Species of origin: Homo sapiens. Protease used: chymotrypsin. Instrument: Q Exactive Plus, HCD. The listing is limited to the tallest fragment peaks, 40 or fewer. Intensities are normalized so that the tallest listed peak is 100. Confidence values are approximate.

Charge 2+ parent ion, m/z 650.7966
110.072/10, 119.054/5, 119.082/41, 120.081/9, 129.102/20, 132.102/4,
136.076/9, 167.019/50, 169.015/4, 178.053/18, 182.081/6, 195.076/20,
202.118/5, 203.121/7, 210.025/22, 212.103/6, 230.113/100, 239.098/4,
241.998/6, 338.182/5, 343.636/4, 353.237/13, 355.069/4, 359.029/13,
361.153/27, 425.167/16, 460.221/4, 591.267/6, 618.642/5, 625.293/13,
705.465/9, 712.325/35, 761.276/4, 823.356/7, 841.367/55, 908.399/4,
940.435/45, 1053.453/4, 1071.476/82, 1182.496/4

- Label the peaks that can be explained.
  136.076 immonium Y | 182.081 y_1+ | 202.118 a_2+ | 212.103 b_2-H2O+ | 230.113 b_2+ | 338.182 y_2+ | 361.153 b_3+ | 460.221 b_4+ | 591.267 y_10-H2O++ | 625.293 y_5+ | 712.325 y_6+ | 823.356 y_7-H2O+ | 841.367 y_7+ | 940.435 y_8+ | 1071.476 y_9+

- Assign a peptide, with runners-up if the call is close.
  TQMVESGTERY
Estimated confidence: very high
Not ruled out: none close

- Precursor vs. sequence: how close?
  With a calculated m/z of 650.7955, the error comes to +1.6 ppm.